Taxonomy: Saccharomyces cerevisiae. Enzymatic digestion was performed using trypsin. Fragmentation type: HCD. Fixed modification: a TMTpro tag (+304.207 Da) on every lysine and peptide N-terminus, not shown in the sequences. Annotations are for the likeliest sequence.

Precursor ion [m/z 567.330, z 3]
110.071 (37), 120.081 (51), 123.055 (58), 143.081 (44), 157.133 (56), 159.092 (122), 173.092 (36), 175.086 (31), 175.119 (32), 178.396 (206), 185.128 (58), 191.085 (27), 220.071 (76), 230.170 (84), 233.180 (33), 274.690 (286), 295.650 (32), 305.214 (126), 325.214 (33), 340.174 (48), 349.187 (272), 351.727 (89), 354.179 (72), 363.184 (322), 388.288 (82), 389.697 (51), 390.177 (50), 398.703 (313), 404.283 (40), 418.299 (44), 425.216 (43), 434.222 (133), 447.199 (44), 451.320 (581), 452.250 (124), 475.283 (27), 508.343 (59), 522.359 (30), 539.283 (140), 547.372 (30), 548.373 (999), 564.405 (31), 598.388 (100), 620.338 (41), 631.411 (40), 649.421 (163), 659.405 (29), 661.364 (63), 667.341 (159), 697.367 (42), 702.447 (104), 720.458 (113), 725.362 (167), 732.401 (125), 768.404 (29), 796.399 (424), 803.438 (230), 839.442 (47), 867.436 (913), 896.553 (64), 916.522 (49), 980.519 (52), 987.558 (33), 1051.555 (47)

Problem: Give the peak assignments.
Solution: [(143.081, "internal AA"), (157.133, "internal AI-CO"), (159.092, "immonium W"), (173.092, "internal AT"), (185.128, "internal AI"), (274.690, "y2^2"), (305.214, "whole tag"), (325.214, "y3^2"), (351.727, "y4-H2O^2"), (451.320, "y1"), (452.250, "b1"), (475.283, "b2-CH4SO"), (539.283, "b2"), (548.373, "y2"), (631.411, "y3-H2O"), (649.421, "y3"), (661.364, "b3-CH4SO"), (697.367, "a3"), (702.447, "y4-H2O"), (720.458, "y4"), (725.362, "b3"), (732.401, "b4-CH4SO"), (768.404, "a4"), (796.399, "b4"), (803.438, "b5-CH4SO"), (839.442, "a5"), (867.436, "b5"), (916.522, "b6-CH4SO"), (980.519, "b6"), (987.558, "b7-CH4SO"), (1051.555, "b7")]

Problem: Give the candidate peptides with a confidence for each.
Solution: M[Oxidation]SWAAIATPK, firm, 99%

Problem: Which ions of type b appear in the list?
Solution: b1, b2, b3, b4, b5, b6 and b7.

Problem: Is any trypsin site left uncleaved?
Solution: There are none.